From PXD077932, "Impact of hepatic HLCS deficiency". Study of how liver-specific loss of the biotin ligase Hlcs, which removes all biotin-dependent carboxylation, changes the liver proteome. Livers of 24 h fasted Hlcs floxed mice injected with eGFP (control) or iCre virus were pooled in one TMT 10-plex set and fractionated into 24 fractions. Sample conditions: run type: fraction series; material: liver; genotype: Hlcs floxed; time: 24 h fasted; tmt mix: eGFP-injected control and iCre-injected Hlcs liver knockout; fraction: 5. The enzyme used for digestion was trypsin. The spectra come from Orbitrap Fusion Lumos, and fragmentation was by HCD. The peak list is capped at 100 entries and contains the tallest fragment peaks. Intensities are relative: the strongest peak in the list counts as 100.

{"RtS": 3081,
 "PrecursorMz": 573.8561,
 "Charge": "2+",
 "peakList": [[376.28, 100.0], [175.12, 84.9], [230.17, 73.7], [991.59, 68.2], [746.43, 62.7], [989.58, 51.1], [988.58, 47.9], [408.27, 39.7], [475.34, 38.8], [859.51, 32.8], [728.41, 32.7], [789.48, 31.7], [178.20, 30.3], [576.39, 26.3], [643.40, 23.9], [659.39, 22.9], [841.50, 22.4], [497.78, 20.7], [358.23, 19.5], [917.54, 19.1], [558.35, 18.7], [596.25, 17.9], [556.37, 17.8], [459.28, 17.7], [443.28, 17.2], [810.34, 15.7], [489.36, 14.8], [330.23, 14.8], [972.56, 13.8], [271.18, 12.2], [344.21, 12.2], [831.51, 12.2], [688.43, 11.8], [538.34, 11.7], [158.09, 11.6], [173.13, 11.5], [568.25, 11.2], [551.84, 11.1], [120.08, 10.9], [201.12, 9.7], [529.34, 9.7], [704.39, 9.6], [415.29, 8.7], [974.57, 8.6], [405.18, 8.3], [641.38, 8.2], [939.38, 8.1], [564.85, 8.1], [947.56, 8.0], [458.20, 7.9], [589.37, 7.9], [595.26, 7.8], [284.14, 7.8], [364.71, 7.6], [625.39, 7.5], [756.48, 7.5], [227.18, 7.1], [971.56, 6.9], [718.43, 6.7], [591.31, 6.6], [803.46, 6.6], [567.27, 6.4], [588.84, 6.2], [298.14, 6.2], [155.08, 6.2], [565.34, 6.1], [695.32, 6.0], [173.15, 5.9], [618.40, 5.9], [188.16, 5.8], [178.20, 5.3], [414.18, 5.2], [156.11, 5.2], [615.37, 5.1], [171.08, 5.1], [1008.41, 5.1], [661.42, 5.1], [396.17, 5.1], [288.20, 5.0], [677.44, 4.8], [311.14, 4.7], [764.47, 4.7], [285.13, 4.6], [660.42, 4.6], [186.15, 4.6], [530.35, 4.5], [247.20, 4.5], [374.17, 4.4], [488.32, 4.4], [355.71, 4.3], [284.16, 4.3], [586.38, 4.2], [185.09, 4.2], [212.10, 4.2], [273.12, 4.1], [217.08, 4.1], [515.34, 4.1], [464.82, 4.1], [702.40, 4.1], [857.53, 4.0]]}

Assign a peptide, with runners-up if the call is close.
(tmt)-QTVTSLLR
Conf.: very strong, 99%

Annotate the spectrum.
158.09 is y1-NH3, 175.12 is y1, 230.17 is intact tag, 271.18 is y2-NH3, 288.20 is y2, 330.23 is a1, 358.23 is b1, 459.28 is b2, 488.32 is y4, 530.35 is a3, 558.35 is b3, 564.85 is precursor-H2O++, 565.34 is precursor-NH3++, 589.37 is y5, 641.38 is b4-H2O, 659.39 is b4, 688.43 is y6, 718.43 is a5, 728.41 is b5-H2O, 746.43 is b5, 789.48 is y7, 831.51 is a6, 841.50 is b6-H2O, 859.51 is b6

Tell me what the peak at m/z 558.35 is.
m/z 558.35 is assigned as b3, that is, the first 3 residues (QTV), charge 1+.

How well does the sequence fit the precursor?
theoretical_mz=573.8558; error=+0.5 ppm.

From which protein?
Prothrombin (F2, P19221), residues 484 to 491.

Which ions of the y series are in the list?
y1, y2, y4, y5, y6 and y7.